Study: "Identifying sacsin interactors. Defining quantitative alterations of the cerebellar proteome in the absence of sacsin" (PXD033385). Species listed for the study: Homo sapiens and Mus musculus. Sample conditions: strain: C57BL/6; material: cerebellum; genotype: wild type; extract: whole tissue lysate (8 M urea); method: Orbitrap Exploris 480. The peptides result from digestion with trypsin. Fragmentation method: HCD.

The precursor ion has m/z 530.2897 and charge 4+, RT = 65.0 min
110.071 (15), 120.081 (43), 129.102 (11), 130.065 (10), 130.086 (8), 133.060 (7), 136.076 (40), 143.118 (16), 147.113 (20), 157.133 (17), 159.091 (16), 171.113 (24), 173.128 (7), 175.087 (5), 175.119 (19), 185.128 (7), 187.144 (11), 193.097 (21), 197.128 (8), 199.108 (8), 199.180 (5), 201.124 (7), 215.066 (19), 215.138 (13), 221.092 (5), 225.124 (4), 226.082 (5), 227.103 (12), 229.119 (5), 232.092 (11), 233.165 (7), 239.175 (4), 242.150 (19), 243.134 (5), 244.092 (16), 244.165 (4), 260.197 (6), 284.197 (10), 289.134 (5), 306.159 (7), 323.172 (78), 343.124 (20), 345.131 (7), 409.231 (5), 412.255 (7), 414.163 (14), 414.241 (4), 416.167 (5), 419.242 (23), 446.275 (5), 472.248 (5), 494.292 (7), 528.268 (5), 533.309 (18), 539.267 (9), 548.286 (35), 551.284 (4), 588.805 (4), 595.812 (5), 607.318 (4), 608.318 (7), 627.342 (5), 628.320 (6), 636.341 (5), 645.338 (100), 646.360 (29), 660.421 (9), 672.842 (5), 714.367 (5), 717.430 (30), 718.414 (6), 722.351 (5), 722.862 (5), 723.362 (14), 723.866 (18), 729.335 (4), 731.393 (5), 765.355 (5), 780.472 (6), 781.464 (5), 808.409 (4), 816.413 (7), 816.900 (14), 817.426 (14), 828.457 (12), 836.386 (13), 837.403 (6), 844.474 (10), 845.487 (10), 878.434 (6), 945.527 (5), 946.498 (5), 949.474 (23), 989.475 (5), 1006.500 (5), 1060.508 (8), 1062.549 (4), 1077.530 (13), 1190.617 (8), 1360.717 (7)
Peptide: VAIQLNDTHPSLAIPELMR [medium, 80%]; else anything else [very low, 20%]
Neutral mass: 2117.130 Da
Annotation: 175.119 = y(1) +R | 306.159 = y(2) +M | 419.242 = y(3) +L | 548.286 = y(4) +E | 645.338 = y(5) +P | 323.172 = y(5)++ | 171.113 = b(2) +VA | 284.197 = b(3) +I | 412.255 = b(4) +Q | 588.805 = b(11)++ | 1360.717 = b(13) +LA | 289.134 = y(2)-NH3 | 636.341 = b(12)-H2O++ | 143.118 = a(2) | 110.071 = imm. H